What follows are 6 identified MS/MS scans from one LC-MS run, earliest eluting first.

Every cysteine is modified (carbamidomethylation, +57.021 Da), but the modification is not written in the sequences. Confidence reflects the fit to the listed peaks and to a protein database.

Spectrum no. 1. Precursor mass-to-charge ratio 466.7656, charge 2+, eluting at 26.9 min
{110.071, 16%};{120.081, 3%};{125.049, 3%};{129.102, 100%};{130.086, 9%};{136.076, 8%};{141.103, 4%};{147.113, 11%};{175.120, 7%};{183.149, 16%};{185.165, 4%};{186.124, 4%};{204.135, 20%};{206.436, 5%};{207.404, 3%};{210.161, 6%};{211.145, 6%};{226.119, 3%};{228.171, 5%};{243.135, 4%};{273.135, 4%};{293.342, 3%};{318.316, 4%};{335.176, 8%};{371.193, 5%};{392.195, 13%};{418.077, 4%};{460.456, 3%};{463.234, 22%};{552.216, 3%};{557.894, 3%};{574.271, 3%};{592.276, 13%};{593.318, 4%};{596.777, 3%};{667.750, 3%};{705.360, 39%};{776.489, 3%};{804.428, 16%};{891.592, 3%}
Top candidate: KVLEAGMGK (confident)
Fragment matches: y1-H2O 129.102 | y7 705.360 | y5 463.234 | y2 204.135 | y8 804.428 | y6 592.276 | y4 392.195 | y1 147.113 | y1-NH3 130.086 | y3 335.176 | b2-H2O 210.161 | b2-NH3 211.145 | LEAG internal 371.193 | b2 228.171 | y2-H2O 186.124 | LE internal 243.135 | y6-H2O 574.271

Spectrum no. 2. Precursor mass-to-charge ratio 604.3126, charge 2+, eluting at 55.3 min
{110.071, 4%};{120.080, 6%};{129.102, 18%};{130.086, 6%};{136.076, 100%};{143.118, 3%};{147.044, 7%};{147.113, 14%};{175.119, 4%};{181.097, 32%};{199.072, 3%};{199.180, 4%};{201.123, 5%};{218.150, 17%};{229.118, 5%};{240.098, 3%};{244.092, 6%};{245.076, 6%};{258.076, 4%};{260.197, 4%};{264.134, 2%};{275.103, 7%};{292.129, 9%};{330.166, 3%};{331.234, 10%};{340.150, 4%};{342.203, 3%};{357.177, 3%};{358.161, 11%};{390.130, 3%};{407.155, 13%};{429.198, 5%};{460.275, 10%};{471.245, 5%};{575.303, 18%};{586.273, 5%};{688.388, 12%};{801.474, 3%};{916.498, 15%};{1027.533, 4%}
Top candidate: YQDILN[Deamidated]EIAK (confident)
Fragment matches: immonium Y 136.076 | y1-H2O 129.102 | y5 575.303 | y2 218.150 | y8 916.498 | y1 147.113 | b3 407.155 | y6 688.388 | LN[Deamidated]E internal 358.161 | y4 460.275 | y3 331.234 | b2 292.129 | b2-NH3 275.103 | y1-NH3 130.086 | N[Deamidated]E internal 245.076 | QD internal 244.092 | y2-NH3 201.123 | ILN[Deamidated]E internal 471.245 | DI internal 229.118 | N[Deamidated]EIA internal 429.198 | LN[Deamidated]E-H2O internal 340.150 | y9-NH3 1027.533 | b3-NH3 390.130 | DIL internal 342.203 | QDI internal 357.177 | y7 801.474 | a2 264.134

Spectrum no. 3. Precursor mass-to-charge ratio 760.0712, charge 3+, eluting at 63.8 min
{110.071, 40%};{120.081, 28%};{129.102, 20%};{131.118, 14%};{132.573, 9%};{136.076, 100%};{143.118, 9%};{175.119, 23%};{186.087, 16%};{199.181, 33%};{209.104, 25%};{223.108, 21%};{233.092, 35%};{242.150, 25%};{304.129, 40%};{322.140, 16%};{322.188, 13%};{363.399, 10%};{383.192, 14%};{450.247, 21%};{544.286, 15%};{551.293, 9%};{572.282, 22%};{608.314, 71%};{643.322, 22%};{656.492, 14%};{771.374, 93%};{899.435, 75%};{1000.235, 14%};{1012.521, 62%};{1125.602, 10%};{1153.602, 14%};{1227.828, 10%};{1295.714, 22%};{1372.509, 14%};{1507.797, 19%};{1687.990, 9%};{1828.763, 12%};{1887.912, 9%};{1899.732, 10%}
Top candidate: YSALHAKPN[Deamidated]GLILQYGTAGFR (confident)
Fragment matches: immonium Y 136.076 | y7 771.374 | y8 899.435 | y6 608.314 | y9 1012.521 | b3-H2O 304.129 | immonium H 110.071 | b2-H2O 233.092 | immonium F 120.081 | HA internal 209.104 | LQ internal 242.150 | y1 175.119 | b5 572.282 | y12 1295.714 | b6 643.322 | a2 223.108 | y4 450.247 | b3 322.140 | a5 544.286 | b11 1153.602 | PN[Deamidated]GL internal 383.192 | y2 322.188 | y10 1125.602 | y5 551.293

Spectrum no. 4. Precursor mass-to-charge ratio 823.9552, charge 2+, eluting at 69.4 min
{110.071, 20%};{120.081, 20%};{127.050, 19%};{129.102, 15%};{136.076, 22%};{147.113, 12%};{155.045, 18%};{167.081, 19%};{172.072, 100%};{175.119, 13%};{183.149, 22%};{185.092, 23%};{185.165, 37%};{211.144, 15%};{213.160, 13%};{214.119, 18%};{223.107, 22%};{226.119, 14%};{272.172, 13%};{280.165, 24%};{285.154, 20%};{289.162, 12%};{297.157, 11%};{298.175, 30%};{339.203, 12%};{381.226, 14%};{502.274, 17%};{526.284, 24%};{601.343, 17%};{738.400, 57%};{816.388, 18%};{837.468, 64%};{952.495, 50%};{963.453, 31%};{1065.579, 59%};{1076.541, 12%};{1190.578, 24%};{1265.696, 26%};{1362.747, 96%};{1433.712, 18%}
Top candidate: GNLPSILDVHVNVGGR (confident)
Fragment matches: b2 172.072 | y13 1362.747 | y8 837.468 | y10 1065.579 | y7 738.400 | y9 952.495 | LPS internal 298.175 | y12 1265.696 | PSILD internal 526.284 | LPS-H2O internal 280.165 | PS internal 185.092 | LP-CO internal 183.149 | b3 285.154 | immonium H 110.071 | PS-H2O internal 167.081 | VN internal 214.119 | b2-NH3 155.045 | y5 502.274 | y6 601.343 | LP internal 211.144 | y1 175.119 | y3 289.162

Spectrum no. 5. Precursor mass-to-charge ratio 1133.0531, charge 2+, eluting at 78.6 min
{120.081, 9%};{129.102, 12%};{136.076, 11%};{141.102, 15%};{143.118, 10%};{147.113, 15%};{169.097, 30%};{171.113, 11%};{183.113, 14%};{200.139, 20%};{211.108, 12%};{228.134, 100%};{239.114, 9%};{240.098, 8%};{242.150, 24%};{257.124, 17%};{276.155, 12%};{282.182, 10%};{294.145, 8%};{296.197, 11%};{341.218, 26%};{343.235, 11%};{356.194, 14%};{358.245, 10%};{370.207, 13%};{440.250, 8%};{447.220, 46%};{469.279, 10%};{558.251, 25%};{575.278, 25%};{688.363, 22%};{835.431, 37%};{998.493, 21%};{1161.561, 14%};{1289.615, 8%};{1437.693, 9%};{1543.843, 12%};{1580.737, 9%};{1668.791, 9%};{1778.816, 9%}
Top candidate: LNLQQSGSFQYYFLQGNEK as its M+1 isotope (probable)
Fragment matches: b2 228.134 | y4 447.220 | y7 835.431 | b3 341.218 | y5 575.278 | y5-NH3 558.251 | LQ internal 242.150 | y6 688.363 | y8 998.493 | a2 200.139 | QQ internal 257.124 | y1 147.113 | NLQ internal 356.194 | y9 1161.561 | LQQ internal 370.207 | y1-H2O 129.102 | b2-NH3 211.108 | y2 276.155 | immonium Y 136.076 | b4 469.279 | y15-NH3 1778.816 | y13 1580.737 | immonium F 120.081 | y10 1289.615

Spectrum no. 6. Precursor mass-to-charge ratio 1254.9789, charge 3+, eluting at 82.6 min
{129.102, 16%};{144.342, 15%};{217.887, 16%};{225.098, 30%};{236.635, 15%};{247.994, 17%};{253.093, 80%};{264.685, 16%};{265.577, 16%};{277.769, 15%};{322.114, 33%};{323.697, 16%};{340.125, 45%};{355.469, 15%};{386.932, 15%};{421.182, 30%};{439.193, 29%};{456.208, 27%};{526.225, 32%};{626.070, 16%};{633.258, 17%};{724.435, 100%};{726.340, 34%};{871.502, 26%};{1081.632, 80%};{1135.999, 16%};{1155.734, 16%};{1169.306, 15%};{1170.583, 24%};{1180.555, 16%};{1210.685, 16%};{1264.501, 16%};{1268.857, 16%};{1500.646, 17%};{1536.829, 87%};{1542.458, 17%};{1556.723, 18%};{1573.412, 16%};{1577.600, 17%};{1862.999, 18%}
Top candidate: DHSVSLSPSLFKPEEFTPLDPTQEPIFPPELLR (probable)
Fragment matches: y6 724.435 | y13 1536.829 | b2 253.093 | y9 1081.632 | b3 340.125 | b7 726.340 | b3-H2O 322.114 | b5 526.225 | b4-H2O 421.182 | a2 225.098 | b4 439.193 | PTQE internal 456.208 | y7 871.502 | b11 1170.583 | y10 1210.685

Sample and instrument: In terms of species, the sample is from Homo sapiens. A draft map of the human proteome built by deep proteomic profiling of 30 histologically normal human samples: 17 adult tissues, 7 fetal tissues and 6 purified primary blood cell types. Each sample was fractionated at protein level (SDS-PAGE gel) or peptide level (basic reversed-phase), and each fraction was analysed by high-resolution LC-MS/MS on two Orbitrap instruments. Protease for the digest: trypsin. The method of fragmentation was HCD.